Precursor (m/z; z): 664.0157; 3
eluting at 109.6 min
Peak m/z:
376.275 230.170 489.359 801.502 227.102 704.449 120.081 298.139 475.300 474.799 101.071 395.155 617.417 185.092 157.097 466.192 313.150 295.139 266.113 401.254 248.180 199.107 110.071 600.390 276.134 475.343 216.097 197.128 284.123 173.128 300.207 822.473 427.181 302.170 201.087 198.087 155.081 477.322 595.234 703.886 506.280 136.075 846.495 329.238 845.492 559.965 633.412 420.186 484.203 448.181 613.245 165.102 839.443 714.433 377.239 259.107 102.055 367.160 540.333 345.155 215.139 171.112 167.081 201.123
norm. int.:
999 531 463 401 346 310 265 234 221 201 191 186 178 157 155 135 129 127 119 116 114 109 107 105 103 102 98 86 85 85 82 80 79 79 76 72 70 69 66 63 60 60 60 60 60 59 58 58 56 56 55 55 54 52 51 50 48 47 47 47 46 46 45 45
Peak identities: [(376.275, "y1 +K(+229.16)"), (489.359, "y2 +I"), (617.417, "y3 +Q"), (704.449, "y4 +S"), (801.502, "y5 +P"), (401.254, "y5++"), (284.123, "b3 +EGP"), (484.203, "b5 +EA"), (613.245, "b6 +E"), (600.390, "y3-NH3"), (266.113, "b3-H2O"), (395.155, "b4-H2O"), (466.192, "b5-H2O"), (595.234, "b6-H2O"), (102.055, "a1"), (155.081, "internal GP"), (157.097, "internal PS-CO"), (167.081, "internal PS-H2O"), (171.112, "internal TP-CO"), (173.128, "internal SL-CO"), (185.092, "internal PS"), (197.128, "internal LT-H2O"), (198.087, "internal QS-H2O"), (199.107, "internal TP"), (201.087, "internal EA"), (201.123, "internal SL"), (215.139, "internal LT"), (216.097, "internal QS"), (227.102, "internal PE"), (276.134, "internal FQ"), (295.139, "internal PSQ-H2O"), (298.139, "internal PEA"), (302.170, "internal SLT"), (313.150, "internal PSQ"), (427.181, "internal PEAE"), (101.071, "Q immonium"), (120.081, "F immonium"), (230.170, "whole tag")]
Possible identities:
#1 EGPEAEFQSLTPSQIK(+229.16): 0.99
Bond coverage: 8 of 15
Measured neutral mass: 1989.025 Da
Stretches of unproven order: E1-P3, E4-A5, F7-T11

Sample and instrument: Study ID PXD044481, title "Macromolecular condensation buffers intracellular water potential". The sample was obtained from Mus musculus. Primary mouse lung fibroblasts were adapted for two weeks to different temperatures and medium osmolarities to study proteome and phosphoproteome adaptation to changes in water potential. Ten samples (five conditions in duplicate) were TMT-labelled, pooled and fractionated. Recorded for this sample: material: primary lung fibroblasts; tmt channels: control, hypoosmotic, hyperosmotic, low temperature, high temperature (duplicates) mixed in one run. The proteins were cleaved with trypsin. Recorded with HCD fragmentation (instrument: Q Exactive).